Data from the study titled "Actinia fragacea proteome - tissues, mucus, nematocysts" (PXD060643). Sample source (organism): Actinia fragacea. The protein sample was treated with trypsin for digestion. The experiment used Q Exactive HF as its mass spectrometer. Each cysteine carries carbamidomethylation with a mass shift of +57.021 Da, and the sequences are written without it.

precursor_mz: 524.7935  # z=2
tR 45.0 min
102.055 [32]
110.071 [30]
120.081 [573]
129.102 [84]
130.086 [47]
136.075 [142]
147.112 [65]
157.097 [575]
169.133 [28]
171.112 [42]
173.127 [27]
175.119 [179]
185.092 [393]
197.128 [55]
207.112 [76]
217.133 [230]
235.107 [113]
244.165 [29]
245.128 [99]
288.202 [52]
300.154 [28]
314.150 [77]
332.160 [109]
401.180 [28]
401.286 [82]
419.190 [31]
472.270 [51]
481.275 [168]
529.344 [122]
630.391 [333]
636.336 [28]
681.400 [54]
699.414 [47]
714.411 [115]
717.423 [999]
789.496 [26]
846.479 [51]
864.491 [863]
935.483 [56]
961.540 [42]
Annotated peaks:
- y6, 717.423
- y7, 864.491
- a2, 157.097
- immonium F, 120.081
- b2, 185.092
- y5, 630.391
- int PF-CO, 217.133
- y1, 175.119
- y8^2+, 481.275
- y4, 529.344
- int FS, 235.107
- b3, 332.160
- int PF, 245.128
- y3, 401.286
- b3-H2O, 314.150
- int FS-CO, 207.112
- y2, 288.202
- y8-H2O^2+, 472.270
- y7-H2O, 846.479
- y6-H2O, 699.414
- y8, 961.540
- b4, 419.190
- b4-H2O, 401.180
Candidates, best first:
  SPFSTQLIR, probability 99%
PTMs: none; Formula: C47H77N13O14; Intensity explained: 86%; Backbone bonds with an ion: 8 of 8; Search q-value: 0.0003; From protein: Uncharacterized protein LOC116291966 (LOC116291966, A0A6P8HGT5); Residues whose order the peaks leave open: none